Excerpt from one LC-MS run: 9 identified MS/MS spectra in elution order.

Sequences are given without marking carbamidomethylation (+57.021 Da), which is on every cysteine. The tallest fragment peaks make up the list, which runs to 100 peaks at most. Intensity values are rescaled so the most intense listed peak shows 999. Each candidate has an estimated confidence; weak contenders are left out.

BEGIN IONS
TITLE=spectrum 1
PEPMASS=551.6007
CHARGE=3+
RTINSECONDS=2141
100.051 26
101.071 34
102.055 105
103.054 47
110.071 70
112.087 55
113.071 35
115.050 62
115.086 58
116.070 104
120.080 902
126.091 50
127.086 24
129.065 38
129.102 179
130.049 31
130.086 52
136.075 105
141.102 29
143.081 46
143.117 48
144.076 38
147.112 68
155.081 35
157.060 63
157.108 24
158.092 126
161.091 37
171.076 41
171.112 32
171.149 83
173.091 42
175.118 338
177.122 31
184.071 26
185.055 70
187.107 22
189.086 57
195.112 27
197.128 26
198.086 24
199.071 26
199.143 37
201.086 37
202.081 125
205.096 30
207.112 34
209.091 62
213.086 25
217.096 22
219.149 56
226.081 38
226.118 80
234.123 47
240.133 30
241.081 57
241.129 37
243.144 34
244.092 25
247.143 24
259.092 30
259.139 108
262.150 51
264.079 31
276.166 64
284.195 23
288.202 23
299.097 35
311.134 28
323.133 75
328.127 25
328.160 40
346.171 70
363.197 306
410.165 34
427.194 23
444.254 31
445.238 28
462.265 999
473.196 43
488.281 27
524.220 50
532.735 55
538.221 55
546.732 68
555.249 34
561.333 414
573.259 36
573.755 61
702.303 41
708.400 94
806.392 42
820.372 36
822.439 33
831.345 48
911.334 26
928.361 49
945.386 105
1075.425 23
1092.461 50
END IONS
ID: SNNKEEENFVVSTR [99%]
Modified residues: none
Chemical formula: C68H109N21O27
Backbone bonds with an ion: 10 of 13
Measured neutral mass: 1651.780 Da
Order not shown by the fragments: S1-N2, N3-E5
Matched peaks:
  102.06 E immonium
  112.09 R-NH3 immonium
  120.08 F immonium
  157.11 y(1)-H2O+
  158.09 y(1)-NH3+
  161.09 internal ST-CO
  171.08 internal ST-H2O
  171.15 internal VV-CO
  175.12 y(1)+
  184.07 b(2)-H2O+
  185.06 b(2)-NH3+
  187.11 internal VS
  189.09 internal ST
  199.14 internal VV
  202.08 b(2)+
  219.15 internal FV-CO
  226.08 internal EN-H2O
  241.08 internal EE-H2O
  243.14 internal NK
  244.09 internal EN
  247.14 internal FV
  259.09 internal EE
  259.14 y(2)-NH3+
  276.17 y(2)+
  299.10 b(3)-NH3+
  346.17 y(3)-NH3+
  363.20 y(3)+
  427.19 b(4)-NH3+
  444.25 y(4)-H2O+
  445.24 y(4)-NH3+
  462.27 y(4)+
  473.20 b(8)++
  538.22 b(9)-NH3++
  546.73 b(9)++
  555.25 b(5)-H2O+
  561.33 y(5)+
  573.26 b(5)+
  702.30 b(6)+
  708.40 y(6)+
  822.44 y(7)+
  831.35 b(7)+
  928.36 b(8)-NH3+
  945.39 b(8)+
  1075.43 b(9)-NH3+
  1092.46 b(9)+

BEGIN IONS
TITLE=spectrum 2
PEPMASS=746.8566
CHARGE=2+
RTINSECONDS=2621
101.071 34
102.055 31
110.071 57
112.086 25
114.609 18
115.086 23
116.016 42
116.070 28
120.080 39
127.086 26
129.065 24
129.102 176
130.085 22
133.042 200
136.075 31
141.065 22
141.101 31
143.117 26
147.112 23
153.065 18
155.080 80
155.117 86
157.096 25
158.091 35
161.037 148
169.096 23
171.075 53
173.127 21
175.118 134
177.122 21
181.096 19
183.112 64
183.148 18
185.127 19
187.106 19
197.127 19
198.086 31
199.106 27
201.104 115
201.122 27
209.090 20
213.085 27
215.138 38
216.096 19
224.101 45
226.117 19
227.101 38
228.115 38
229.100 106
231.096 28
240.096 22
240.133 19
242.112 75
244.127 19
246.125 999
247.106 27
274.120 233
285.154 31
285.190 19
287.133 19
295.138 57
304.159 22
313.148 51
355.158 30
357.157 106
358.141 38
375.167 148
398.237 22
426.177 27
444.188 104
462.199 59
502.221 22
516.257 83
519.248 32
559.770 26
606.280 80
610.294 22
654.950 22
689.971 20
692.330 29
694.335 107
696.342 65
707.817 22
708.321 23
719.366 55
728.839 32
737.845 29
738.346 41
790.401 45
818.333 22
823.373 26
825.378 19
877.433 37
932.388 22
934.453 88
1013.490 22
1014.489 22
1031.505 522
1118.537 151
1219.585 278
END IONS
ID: CITSPGSALSNTER [99%]
Modified residues: only the fixed ones
Chemical formula: C59H101N19O24S
Backbone bonds with an ion: 11 of 13
Measured neutral mass: 1491.699 Da
Order not shown by the fragments: C1-I2, N11-T12
Matched peaks:
  102.06 E immonium
  112.09 R-NH3 immonium
  127.09 internal PG-CO
  133.04 a(1)+
  155.08 internal PG
  158.09 y(1)-NH3+
  173.13 internal LS-CO
  175.12 y(1)+
  183.11 internal LS-H2O
  185.13 internal AL
  197.13 internal IT-H2O
  198.09 internal NT-H2O
  201.12 internal LS
  213.09 internal TE-H2O
  215.14 internal IT
  216.10 internal NT
  224.10 internal SPG-H2O
  231.10 internal TE
  242.11 internal SPG
  246.13 a(2)+
  274.12 b(2)+
  287.13 y(2)-NH3+
  304.16 y(2)+
  313.15 internal PGSA
  357.16 b(3)-H2O+
  375.17 b(3)+
  444.19 b(4)-H2O+
  462.20 b(4)+
  502.22 y(4)-NH3+
  516.26 y(10)++
  519.25 y(4)+
  559.77 y(11)++
  606.28 y(5)+
  610.29 y(12)++
  719.37 y(6)+
  737.85 parent-H2O++
  738.35 parent-NH3++
  790.40 y(7)+
  877.43 y(8)+
  934.45 y(9)+
  1013.49 y(10)-H2O+
  1014.49 y(10)-H2O+ isotope
  1031.51 y(10)+
  1118.54 y(11)+
  1219.59 y(12)+

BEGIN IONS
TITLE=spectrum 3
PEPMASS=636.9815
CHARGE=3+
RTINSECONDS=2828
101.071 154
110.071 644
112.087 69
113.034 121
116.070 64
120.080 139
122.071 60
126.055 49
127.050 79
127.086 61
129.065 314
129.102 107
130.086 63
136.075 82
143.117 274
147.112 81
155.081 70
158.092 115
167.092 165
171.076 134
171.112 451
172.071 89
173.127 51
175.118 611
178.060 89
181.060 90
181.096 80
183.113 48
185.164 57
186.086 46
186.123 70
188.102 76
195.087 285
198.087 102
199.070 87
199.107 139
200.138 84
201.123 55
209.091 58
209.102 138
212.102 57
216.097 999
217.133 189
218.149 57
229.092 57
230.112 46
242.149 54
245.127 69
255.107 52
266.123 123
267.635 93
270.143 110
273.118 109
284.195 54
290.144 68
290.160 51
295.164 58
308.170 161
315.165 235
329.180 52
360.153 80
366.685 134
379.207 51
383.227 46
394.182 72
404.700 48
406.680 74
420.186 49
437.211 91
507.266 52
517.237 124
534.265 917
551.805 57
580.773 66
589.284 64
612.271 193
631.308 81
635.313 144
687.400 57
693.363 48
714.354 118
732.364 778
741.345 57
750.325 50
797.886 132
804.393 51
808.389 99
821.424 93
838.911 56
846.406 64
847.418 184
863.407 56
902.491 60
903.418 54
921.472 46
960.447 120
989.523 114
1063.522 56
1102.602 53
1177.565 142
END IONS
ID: TNVLGHAQQGGNPTPFDR [99%]
Modified residues: none
Chemical formula: C81H125N27O27
Backbone bonds with an ion: 13 of 17
Measured neutral mass: 1907.923 Da
Order not shown by the fragments: T1-N2, G5-A7
Matched peaks:
  101.07 Q immonium
  110.07 H immonium
  112.09 R-NH3 immonium
  120.08 F immonium
  143.12 internal LG-CO
  158.09 y(1)-NH3+
  167.09 internal GH-CO
  171.11 internal LG
  172.07 internal GN
  175.12 y(1)+
  181.10 internal PT-H2O
  186.09 internal QG
  188.10 a(2)+
  195.09 internal GH
  198.09 b(2)-H2O+
  199.07 b(2)-NH3+
  199.11 internal PT
  209.10 internal HA
  212.10 internal NP
  216.10 b(2)+
  217.13 internal PF-CO
  229.09 internal GGN
  245.13 internal PF
  266.12 internal GHA
  267.64 y(4)++
  273.12 y(2)-NH3+
  290.14 y(2)+
  308.17 internal LGH
  315.17 b(3)+
  360.15 internal PFD
  366.69 y(6)++
  379.21 internal LGHA
  394.18 internal GHAQ
  420.19 y(3)-NH3+
  437.21 y(3)+
  517.24 y(4)-NH3+
  534.27 y(4)+
  580.77 b(12)-NH3++
  589.28 b(12)++
  631.31 parent-NH3+++
  635.31 y(5)+
  693.36 b(7)+
  714.35 y(6)-H2O+
  732.36 y(6)+
  741.35 y(14)++
  797.89 y(15)++
  804.39 b(8)-NH3+
  821.42 b(8)+
  838.91 y(16)-NH3++
  846.41 y(7)+
  847.42 y(16)++
  960.45 y(9)+
  1063.52 b(11)+
  1177.57 b(12)+

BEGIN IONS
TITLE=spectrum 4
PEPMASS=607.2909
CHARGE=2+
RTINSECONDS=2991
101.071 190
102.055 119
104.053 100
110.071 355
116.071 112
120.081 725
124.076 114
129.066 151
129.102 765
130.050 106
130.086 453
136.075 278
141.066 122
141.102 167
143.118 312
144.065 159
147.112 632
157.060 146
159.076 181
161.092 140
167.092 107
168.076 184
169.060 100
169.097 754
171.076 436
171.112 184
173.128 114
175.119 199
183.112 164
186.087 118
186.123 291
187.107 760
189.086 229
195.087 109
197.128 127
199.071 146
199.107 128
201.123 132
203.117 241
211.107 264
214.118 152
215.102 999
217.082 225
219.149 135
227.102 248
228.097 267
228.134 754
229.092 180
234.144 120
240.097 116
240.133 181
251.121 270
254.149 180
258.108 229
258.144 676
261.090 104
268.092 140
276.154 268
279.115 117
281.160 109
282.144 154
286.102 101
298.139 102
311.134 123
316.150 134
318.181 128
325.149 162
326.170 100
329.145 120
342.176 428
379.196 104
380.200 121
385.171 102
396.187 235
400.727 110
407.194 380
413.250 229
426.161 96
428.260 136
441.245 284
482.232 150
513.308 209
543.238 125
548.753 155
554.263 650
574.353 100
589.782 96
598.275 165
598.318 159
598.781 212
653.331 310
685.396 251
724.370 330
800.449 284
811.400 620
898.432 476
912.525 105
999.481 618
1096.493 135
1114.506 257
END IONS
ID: VDTSSAVFMEK [99%]
Modified residues: none
Chemical formula: C52H84N12O19S
Backbone bonds with an ion: 10 of 10
Measured neutral mass: 1212.567 Da
Order not shown by the fragments: none
Matched peaks:
  102.06 E immonium
  104.05 M immonium
  120.08 F immonium
  129.10 y(1)-H2O+
  130.09 y(1)-NH3+
  147.11 y(1)+
  187.11 a(2)+
  215.10 b(2)+
  258.14 y(2)-H2O+
  276.15 y(2)+
  298.14 b(3)-H2O+
  316.15 b(3)+
  318.18 internal AVF
  385.17 b(4)-H2O+
  407.19 y(3)+
  543.24 b(6)-H2O+
  548.75 y(10)-H2O++
  554.26 y(4)+
  598.78 parent-NH3++
  653.33 y(5)+
  724.37 y(6)+
  811.40 y(7)+
  898.43 y(8)+
  999.48 y(9)+
  1096.49 y(10)-H2O+
  1114.51 y(10)+

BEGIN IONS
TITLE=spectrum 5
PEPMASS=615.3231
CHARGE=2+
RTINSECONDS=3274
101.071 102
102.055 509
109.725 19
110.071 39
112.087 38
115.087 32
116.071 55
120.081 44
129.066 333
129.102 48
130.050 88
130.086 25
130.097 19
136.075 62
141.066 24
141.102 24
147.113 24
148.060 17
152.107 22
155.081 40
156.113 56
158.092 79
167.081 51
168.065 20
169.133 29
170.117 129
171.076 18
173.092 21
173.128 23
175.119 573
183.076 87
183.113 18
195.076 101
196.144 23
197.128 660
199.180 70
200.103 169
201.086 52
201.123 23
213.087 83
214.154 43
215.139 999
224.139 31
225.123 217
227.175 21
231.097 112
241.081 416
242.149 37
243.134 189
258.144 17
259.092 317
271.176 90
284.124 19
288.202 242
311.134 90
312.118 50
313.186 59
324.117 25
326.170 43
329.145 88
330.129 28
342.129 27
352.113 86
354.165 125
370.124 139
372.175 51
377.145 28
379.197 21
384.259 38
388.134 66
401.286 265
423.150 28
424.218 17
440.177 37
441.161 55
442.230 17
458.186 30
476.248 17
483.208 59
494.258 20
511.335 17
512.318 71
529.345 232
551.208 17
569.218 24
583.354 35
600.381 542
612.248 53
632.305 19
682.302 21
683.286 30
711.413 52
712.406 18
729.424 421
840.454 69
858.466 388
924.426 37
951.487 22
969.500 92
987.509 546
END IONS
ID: EIEEEAQLIR [99%]
Modified residues: none
Chemical formula: C52H88N14O20
Backbone bonds with an ion: 8 of 9
Measured neutral mass: 1228.632 Da
Order not shown by the fragments: E1-I2
Matched peaks:
  101.07 Q immonium
  102.06 a(1)+
  112.09 R-NH3 immonium
  158.09 y(1)-NH3+
  173.09 internal EA-CO
  175.12 y(1)+
  183.08 internal EA-H2O
  199.18 internal LI-CO
  200.10 internal AQ
  201.09 internal EA
  214.15 internal QL-CO
  215.14 a(2)+
  225.12 b(2)-H2O+
  227.18 internal LI
  231.10 internal EE-CO
  241.08 internal EE-H2O
  242.15 internal QL
  243.13 b(2)+
  259.09 internal EE
  271.18 y(2)-NH3+
  288.20 y(2)+
  311.13 internal EAQ-H2O
  312.12 internal EEA-H2O
  313.19 internal AQL
  329.15 internal EAQ
  330.13 internal EEA
  354.17 b(3)-H2O+
  370.12 internal EEE-H2O
  372.18 b(3)+
  384.26 y(3)-NH3+
  388.13 internal EEE
  401.29 y(3)+
  442.23 internal EAQL
  458.19 internal EEAQ
  483.21 b(4)-H2O+
  494.26 y(8)++
  511.34 y(4)-H2O+
  512.32 y(4)-NH3+
  529.35 y(4)+
  583.35 y(5)-NH3+
  600.38 y(5)+
  612.25 b(5)-H2O+
  683.29 b(6)-H2O+
  711.41 y(6)-H2O+
  729.42 y(6)+
  840.45 y(7)-H2O+
  858.47 y(7)+
  924.43 b(8)-H2O+
  969.50 y(8)-H2O+
  987.51 y(8)+

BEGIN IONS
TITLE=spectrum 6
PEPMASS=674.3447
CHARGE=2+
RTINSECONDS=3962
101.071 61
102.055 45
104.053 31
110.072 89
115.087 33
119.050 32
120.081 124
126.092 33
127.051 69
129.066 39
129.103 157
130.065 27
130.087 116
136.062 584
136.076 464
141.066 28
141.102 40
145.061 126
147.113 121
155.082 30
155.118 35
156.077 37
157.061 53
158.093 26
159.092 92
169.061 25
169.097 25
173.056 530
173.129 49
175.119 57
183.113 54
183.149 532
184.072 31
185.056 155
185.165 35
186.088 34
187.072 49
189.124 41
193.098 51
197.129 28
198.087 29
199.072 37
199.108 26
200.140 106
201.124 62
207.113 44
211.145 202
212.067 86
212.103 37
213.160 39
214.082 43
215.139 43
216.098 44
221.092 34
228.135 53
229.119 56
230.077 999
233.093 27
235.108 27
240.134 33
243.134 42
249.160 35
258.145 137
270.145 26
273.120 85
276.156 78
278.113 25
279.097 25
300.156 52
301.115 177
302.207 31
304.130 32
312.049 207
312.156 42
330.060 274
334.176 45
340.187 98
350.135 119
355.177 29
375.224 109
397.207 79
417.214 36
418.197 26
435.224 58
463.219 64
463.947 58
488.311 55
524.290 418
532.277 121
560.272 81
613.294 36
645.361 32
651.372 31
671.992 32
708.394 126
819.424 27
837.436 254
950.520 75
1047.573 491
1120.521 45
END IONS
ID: DGGAPIEGYIVEK [99%]
Modified residues: none
Chemical formula: C60H94N14O21
Backbone bonds with an ion: 11 of 12
Measured neutral mass: 1346.675 Da
Order not shown by the fragments: D1-G2
Matched peaks:
  101.07 internal GA-CO
  102.06 E immonium
  129.07 internal GA
  129.10 y(1)-H2O+
  130.09 y(1)-NH3+
  136.08 Y immonium
  141.10 internal AP-CO
  145.06 a(2)+
  147.11 y(1)+
  169.06 internal EG-H2O
  169.10 internal AP
  173.06 b(2)+
  183.15 internal PI-CO
  185.17 internal IV-CO
  186.09 internal GGA
  187.07 internal EG
  193.10 internal GY-CO
  201.12 internal VE-CO
  211.15 internal PI
  212.07 b(3)-H2O+
  213.16 internal IV
  215.14 internal IE-CO
  221.09 internal GY
  229.12 internal VE
  230.08 b(3)+
  243.13 internal IE
  258.15 y(2)-H2O+
  273.12 a(4)+
  276.16 y(2)+
  300.16 internal IEG
  301.12 b(4)+
  334.18 internal GYI
  340.19 internal PIE
  350.14 internal EGY
  375.22 y(3)+
  397.21 internal PIEG
  463.22 internal IEGY
  488.31 y(4)+
  524.29 y(9)++
  560.27 internal PIEGY
  651.37 y(5)+
  708.39 y(6)+
  819.42 y(7)-H2O+
  837.44 y(7)+
  950.52 y(8)+
  1047.57 y(9)+

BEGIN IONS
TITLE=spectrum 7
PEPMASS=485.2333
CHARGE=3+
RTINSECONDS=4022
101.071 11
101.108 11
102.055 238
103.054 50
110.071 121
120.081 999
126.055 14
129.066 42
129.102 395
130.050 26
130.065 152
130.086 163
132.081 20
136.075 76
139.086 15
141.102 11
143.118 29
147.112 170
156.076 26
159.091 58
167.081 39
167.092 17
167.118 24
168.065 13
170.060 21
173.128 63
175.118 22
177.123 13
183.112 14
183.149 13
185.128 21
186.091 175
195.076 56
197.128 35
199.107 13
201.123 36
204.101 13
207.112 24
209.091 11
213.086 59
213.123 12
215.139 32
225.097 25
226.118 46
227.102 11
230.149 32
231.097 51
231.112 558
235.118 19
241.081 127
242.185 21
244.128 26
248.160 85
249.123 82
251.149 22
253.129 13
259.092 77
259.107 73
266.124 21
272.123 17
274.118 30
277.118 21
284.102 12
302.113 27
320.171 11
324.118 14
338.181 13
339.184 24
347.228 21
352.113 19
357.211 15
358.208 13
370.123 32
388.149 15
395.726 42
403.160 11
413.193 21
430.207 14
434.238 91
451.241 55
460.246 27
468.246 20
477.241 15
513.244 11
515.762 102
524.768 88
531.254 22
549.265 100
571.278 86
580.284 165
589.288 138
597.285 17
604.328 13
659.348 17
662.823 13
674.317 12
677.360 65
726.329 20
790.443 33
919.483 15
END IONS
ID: EFEEEIKDWTK [99%]
Modified residues: none
Chemical formula: C66H96N14O23
Backbone bonds with an ion: 10 of 10
Measured neutral mass: 1452.678 Da
Order not shown by the fragments: none
Matched peaks:
  101.11 K immonium
  102.06 a(1)+
  120.08 F immonium
  129.10 y(1)-H2O+
  130.09 y(1)-NH3+
  147.11 y(1)+
  159.09 W immonium
  230.15 y(2)-H2O+
  231.10 internal EE-CO
  241.08 internal EE-H2O
  242.19 internal IK
  244.13 internal KD
  248.16 y(2)+
  249.12 a(2)+
  259.09 internal EE
  259.11 b(2)-H2O+
  274.12 internal DW-CO
  277.12 b(2)+
  302.11 internal DW
  339.18 y(5)++
  357.21 internal IKD
  388.15 b(3)-H2O+
  395.73 y(6)++
  403.16 internal DWT
  430.21 internal KDW
  434.24 y(3)+
  451.24 y(7)-H2O++
  460.25 y(7)++
  515.76 y(8)-H2O++
  524.77 y(8)++
  531.25 y(4)-H2O+
  549.27 y(4)+
  580.28 y(9)-H2O++
  589.29 y(9)++
  659.35 y(5)-H2O+
  662.82 y(10)++
  677.36 y(5)+
  790.44 y(6)+
  919.48 y(7)+

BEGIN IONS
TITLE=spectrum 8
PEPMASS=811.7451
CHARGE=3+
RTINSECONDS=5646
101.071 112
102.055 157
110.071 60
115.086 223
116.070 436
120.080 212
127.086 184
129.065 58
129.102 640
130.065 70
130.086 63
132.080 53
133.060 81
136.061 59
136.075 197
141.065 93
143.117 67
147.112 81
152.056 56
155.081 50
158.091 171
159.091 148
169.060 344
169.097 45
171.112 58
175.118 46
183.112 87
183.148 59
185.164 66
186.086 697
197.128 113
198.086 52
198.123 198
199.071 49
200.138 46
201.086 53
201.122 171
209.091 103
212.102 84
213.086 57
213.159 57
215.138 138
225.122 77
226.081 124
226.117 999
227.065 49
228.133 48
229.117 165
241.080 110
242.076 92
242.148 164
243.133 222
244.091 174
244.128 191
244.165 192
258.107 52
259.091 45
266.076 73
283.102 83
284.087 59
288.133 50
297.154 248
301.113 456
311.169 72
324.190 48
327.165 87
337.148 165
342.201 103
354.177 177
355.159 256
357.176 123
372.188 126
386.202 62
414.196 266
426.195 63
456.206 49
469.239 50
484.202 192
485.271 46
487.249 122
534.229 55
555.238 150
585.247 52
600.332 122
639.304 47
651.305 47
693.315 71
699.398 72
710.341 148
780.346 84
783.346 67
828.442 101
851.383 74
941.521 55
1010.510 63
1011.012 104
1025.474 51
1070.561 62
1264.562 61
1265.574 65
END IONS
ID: NADLPQAPQEEAVELEVIQDKP [99%]
Modified residues: none
Chemical formula: C105H169N27O39
Backbone bonds with an ion: 13 of 21
Measured neutral mass: 2432.213 Da
Order not shown by the fragments: N1-A2, P5-Q6, P8-V13, Q19-D20
Matched peaks:
  101.07 Q immonium
  102.06 E immonium
  116.07 y(1)+
  158.09 a(2)+
  169.06 b(2)-NH3+
  186.09 b(2)+
  244.13 y(4)++
  244.17 y(2)+
  283.10 b(3)-H2O+
  284.09 b(3)-NH3+
  297.15 internal PQA
  301.11 b(3)+
  324.19 internal VEL-H2O
  337.15 internal PQE-H2O
  342.20 internal VEL
  355.16 internal PQE
  357.18 internal IQD
  372.19 internal QDK
  386.20 a(4)+
  414.20 b(4)+
  426.20 internal APQE
  469.24 y(4)-H2O+
  484.20 internal PQEE
  485.27 internal IQDK
  487.25 y(4)+
  555.24 internal PQEEA
  600.33 y(5)+
  639.30 b(6)+
  651.31 internal PQAPQE
  693.32 b(7)-NH3+
  699.40 y(6)+
  710.34 b(7)+
  828.44 y(7)+
  941.52 y(8)+
  1010.51 y(18)++
  1011.01 y(18)++ isotope
  1070.56 y(9)+

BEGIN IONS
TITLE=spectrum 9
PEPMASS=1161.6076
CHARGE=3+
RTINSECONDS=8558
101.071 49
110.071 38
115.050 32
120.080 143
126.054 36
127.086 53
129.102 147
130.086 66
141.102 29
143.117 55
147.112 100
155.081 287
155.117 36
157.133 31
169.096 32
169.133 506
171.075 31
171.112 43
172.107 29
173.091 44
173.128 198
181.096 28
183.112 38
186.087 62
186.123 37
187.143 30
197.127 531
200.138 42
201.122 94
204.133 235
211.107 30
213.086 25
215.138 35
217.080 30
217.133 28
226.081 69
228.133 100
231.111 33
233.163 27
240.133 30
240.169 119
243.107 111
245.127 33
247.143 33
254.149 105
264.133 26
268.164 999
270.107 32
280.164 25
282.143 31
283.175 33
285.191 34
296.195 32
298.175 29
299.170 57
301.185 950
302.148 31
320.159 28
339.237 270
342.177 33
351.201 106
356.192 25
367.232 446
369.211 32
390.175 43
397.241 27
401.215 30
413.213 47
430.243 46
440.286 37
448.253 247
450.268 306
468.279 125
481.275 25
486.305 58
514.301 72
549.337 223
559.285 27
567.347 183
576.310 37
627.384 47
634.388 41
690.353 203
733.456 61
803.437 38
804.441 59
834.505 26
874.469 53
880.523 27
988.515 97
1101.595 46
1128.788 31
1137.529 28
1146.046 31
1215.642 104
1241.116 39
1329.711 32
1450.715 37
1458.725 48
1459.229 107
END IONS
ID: TVPVAVPGIVFLSGGQSEEDATLNLNAINQFPGK [99%]
Modified residues: none
Chemical formula: C156H248N40O50
Backbone bonds with an ion: 17 of 33
Measured neutral mass: 3481.801 Da
Order not shown by the fragments: T1-V2, P7-I9, V10-L23
Matched peaks:
  101.07 Q immonium
  120.08 F immonium
  129.10 y(1)-H2O+
  130.09 y(1)-NH3+
  147.11 y(1)+
  173.13 a(2)+
  183.11 b(2)-H2O+
  186.12 y(2)-H2O+
  201.12 b(2)+
  204.13 y(2)+
  243.11 internal GGQ
  254.15 internal VPG
  268.16 internal PVA
  280.16 b(3)-H2O+
  283.18 y(3)-H2O+
  296.20 internal VPV
  298.18 b(3)+
  299.17 internal LNA
  301.19 y(3)+
  302.15 internal FPG
  342.18 internal NLN
  356.19 internal INQ
  367.23 internal VPVA
  390.18 internal NQF
  397.24 b(4)+
  413.21 internal NLNA
  430.24 y(4)-H2O+
  440.29 a(5)+
  448.25 y(4)+
  450.27 b(5)-H2O+
  468.28 b(5)+
  514.30 internal PGIVF
  549.34 b(6)-H2O+
  559.29 y(5)-NH3+
  567.35 b(6)+
  576.31 y(5)+
  627.38 internal PGIVFL
  690.35 y(6)+
  803.44 y(7)+
  834.51 b(9)+
  874.47 y(8)+
  988.52 y(9)+
  1101.60 y(10)+
  1215.64 y(11)+
  1458.73 y(28)++
  1459.23 y(28)++ isotope

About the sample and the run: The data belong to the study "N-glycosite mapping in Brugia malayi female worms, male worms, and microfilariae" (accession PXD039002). The origin of the sample is Brugia malayi. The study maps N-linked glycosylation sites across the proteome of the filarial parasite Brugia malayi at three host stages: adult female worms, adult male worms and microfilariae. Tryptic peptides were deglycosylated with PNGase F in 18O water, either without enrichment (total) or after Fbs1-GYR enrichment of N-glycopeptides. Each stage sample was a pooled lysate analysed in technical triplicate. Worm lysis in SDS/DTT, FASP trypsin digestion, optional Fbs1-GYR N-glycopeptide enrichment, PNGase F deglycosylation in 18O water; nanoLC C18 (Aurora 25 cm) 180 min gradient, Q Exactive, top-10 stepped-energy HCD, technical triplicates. Sample details: material: microfilariae; time: microfilariae; treatment: PNGase F deglycosylation in 18O water; extract: total tryptic peptides (no enrichment). Enzyme: trypsin. The fragmentation method was HCD, and the measurements were made on Q Exactive.